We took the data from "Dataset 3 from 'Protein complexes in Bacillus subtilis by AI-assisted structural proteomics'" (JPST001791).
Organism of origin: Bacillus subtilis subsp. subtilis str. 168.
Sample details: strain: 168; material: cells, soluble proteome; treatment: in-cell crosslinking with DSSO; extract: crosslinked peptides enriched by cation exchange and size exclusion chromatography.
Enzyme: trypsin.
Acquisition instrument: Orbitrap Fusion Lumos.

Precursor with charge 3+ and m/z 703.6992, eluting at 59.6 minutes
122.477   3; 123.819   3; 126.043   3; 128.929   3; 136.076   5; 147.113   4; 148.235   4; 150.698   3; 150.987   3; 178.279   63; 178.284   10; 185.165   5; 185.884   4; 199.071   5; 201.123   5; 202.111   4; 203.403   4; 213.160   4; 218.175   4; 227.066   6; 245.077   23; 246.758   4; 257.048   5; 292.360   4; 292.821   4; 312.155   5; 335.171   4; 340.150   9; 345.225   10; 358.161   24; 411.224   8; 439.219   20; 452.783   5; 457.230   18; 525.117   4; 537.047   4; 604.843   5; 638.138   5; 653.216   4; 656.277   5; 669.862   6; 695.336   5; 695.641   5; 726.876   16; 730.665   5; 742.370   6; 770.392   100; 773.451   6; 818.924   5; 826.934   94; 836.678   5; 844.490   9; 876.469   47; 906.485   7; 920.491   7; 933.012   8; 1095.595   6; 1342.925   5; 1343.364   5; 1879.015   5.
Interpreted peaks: 345.225 is y3 +GIR, 773.451 is y7, 844.490 is y8 +A, 1095.595 is y10 +NH, 604.843 is y11 2+ +L, 726.876 is y13 2+ +DE, 770.392 is y14 2+ +S, 826.934 is y15 2+ +I, 876.469 is y16 2+ +V, 933.012 is y17 2+ +I, 245.077 is b2 +ED, 358.161 is b3 +I, 457.230 is b4 +V, 227.066 is b2-H2O, 340.150 is b3-H2O, 439.219 is b4-H2O, 185.165 is int(IV-CO), 201.123 is int(IS), 213.160 is int(IV)
Leading candidate: EDIVISDELNHASIIDGIR
P(correct): 0.99
PTMs: none
Calculated mass: 2108.0750 Da
Mass error: +0.4 ppm
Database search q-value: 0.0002
Source protein: 8-amino-7-oxononanoate synthase 1 (kbl, O31777)
Location: 124-142
Species: Bacillus subtilis
Neutral mass: 2108.076 Da
Order not fixed by the main ion series: E1-D2, D7-E8, N10-H11, S13-D16, G17-R19